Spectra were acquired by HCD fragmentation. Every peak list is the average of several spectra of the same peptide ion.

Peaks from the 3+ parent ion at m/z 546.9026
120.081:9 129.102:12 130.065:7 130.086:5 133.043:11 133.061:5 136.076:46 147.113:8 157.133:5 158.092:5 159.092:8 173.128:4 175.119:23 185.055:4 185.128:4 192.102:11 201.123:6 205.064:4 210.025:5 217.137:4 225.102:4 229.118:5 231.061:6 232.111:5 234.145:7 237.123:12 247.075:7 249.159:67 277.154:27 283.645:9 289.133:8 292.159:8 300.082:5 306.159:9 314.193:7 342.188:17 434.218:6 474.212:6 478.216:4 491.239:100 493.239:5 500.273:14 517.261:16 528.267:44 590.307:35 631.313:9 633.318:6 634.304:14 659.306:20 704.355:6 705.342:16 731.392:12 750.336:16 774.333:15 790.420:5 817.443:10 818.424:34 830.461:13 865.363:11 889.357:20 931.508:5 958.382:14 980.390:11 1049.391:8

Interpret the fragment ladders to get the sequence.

The precursor is at m/z 546.9026, its charge is 3+, and its neutral mass is 1637.686 Da.

From the C-terminus, the y series, with water plus one proton (19.018) as its origin:
y1 175.119: +156.101 = R
y2 306.159: +131.040 = M
y3 434.218: +128.059 = Q
y4 491.239: +57.021 = G
y5 590.307: +99.068 = V
y 750.336: +160.029 = tentatively C + G, order unknown
y 865.363: +115.027 = D
y 980.390: +115.027 = D
Going from the last y ion to the whole peptide (MH+): 658.30 = a gap of unknown composition

b series, N-terminal residue first, counted from a proton (1.007):
b 342.188: +341.181 = a gap of unknown composition
b 528.267: +186.079 = W
b 659.306: +131.039 = M
b 774.333: +115.027 = D
b 889.357: +115.024 = D
b 1049.391: +160.034 = tentatively C + G, order unknown

Together the steps give <341.181>WMDD<160.034>VGQMR, with each open stretch written as its mass.

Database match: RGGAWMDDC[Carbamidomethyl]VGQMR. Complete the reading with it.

Gap 341.181 -> RGGA (341.181)
Gap 160.034 -> C[Carbamidomethyl] (160.031)
Whole peptide: calculated 1637.686 Da, measured 1637.686.

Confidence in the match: confident
Labelled peaks:
m/z 491.239: y4+
m/z 528.267: b5+
m/z 590.307: y5+
m/z 175.119: y1+
m/z 659.306: b6+
m/z 889.357: b8+
m/z 342.188: b4+
m/z 750.336: y6+
m/z 774.333: b7+
m/z 500.273: a5+
m/z 980.390: y8+
m/z 865.363: y7+
m/z 133.043: imm(C(cam))
m/z 631.313: a6+
m/z 306.159: y2+
m/z 159.092: imm(W)
m/z 1049.391: b9+
m/z 289.133: y2-NH3+
m/z 247.075: int. MD
m/z 314.193: a4+
m/z 474.212: y4-NH3+
m/z 434.218: y3+
m/z 231.061: int. DD
m/z 158.092: y1-NH3+